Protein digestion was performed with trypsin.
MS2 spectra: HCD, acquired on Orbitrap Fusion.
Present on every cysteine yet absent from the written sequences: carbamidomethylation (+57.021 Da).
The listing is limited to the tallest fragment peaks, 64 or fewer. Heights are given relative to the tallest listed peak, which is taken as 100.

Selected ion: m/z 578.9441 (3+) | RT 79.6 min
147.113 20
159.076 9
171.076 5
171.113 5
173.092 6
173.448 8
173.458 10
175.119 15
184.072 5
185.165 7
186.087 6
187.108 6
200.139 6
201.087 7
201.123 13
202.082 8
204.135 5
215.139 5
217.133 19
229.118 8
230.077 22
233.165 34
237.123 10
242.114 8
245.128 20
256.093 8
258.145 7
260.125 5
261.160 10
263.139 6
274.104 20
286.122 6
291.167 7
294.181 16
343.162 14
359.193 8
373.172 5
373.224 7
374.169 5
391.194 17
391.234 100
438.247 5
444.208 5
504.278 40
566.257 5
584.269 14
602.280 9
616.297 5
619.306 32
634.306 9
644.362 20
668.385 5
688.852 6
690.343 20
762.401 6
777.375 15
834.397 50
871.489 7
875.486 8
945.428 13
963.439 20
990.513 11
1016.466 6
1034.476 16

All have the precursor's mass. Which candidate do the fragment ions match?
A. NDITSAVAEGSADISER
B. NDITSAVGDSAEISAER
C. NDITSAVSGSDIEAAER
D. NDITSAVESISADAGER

Answer: A
Matched b and y ions stand at 13 for A, 6 for B, 6 for C and 6 for D.

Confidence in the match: 99%
Peak labels:
175.119: y1
391.194: y3
504.278: y4
619.306: y5
690.343: y6
777.375: y7
834.397: y8
963.439: y9
1034.476: y10
230.077: b2
343.162: b3
444.208: b4
602.280: b6
374.169: y3-NH3
945.428: y9-H2O
1016.466: y10-H2O
584.269: b6-H2O
202.082: a2
242.114: internal TSA-H2O
256.093: internal EGS-H2O
258.145: internal SAV
260.125: internal TSA
274.104: internal EGS
359.193: internal TSAV